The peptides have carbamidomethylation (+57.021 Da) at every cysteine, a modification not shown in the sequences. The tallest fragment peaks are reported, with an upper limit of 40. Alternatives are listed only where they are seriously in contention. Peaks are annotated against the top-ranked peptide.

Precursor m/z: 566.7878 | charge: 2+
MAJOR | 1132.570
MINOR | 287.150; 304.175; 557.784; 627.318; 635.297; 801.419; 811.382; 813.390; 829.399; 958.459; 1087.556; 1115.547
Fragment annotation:
1132.570	precursor
829.399	y7
287.150	b2-NH3
304.175	b2
958.459	b8
635.297	y5
627.318	b5
557.784	precursor-H2O²⁺
Sequences that fit: {"FRPPETTER": 0.99}
Formula: C49H77N15O16 | Monoisotopic mass: 1131.5673 Da | Intensity explained: 95% | Protein match: Importin-9 (IPO9, Q96P70) | Protein's organism: Homo sapiens | Neutral mass: 1131.561 Da

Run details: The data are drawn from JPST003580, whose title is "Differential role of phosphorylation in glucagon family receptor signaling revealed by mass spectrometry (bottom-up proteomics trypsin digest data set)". Biological source: Homo sapiens. Recorded for this sample: strain: FreeStyle 293-F; material: cells; treatment: vehicle (DMSO); time: 10 min. Digestion protease: trypsin.